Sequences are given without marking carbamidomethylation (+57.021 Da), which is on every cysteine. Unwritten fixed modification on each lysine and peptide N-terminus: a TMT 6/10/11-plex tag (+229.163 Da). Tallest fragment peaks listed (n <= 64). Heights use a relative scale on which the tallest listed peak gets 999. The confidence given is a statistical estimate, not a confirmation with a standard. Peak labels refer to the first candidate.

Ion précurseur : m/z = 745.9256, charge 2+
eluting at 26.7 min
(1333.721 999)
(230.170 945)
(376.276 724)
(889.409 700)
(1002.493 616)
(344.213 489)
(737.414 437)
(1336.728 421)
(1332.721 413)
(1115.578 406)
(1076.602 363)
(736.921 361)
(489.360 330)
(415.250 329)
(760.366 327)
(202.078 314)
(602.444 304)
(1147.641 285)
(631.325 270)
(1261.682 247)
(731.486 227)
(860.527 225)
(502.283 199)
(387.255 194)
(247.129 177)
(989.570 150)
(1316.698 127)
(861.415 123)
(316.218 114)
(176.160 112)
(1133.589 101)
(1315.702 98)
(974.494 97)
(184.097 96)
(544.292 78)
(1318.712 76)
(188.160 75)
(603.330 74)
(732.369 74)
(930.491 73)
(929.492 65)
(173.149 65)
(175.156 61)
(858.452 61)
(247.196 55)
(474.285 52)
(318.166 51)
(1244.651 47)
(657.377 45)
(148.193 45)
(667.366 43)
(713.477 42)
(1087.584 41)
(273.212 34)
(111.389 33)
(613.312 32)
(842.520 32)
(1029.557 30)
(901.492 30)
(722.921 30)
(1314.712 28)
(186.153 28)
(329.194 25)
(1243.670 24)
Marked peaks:
376.276 → y(1)
489.360 → y(2)
602.444 → y(3)
731.486 → y(4)
860.527 → y(5)
989.570 → y(6)
1076.602 → y(7)
1147.641 → y(8)
344.213 → b(1)
415.250 → b(2)
502.283 → b(3)
631.325 → b(4)
760.366 → b(5)
889.409 → b(6)
1002.493 → b(7)
1115.578 → b(8)
713.477 → y(4)-H2O
842.520 → y(5)-H2O
613.312 → b(4)-H2O
316.218 → a(1)
387.255 → a(2)
474.285 → a(3)
603.330 → a(4)
732.369 → a(5)
861.415 → a(6)
974.494 → a(7)
1087.584 → a(8)
736.921 → precursor-H2O²⁺
737.414 → precursor-NH3²⁺
230.170 → whole tag
ID: NASEEELLK, probability 0.99
PTMs: only the fixed ones
Elemental formula: C59[13C]8H113N13[15N]2O22
Monoisotopic mass: 1489.8394 Da
Precursor error: -1.8 ppm
Backbone bonds with an ion: 8 of 8
Observed mass: 1489.837 Da
Order not fixed by the main ion series: none

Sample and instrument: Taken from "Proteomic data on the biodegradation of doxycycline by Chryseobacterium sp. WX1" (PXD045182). The biological material was derived from Chryseobacterium sp. P567. Sample conditions: strain: WX1; material: cells; time: 24 h; medium: doxycycline degradation medium. Digest: trypsin. Precursors were fragmented using HCD; instrument: Orbitrap Exploris 480.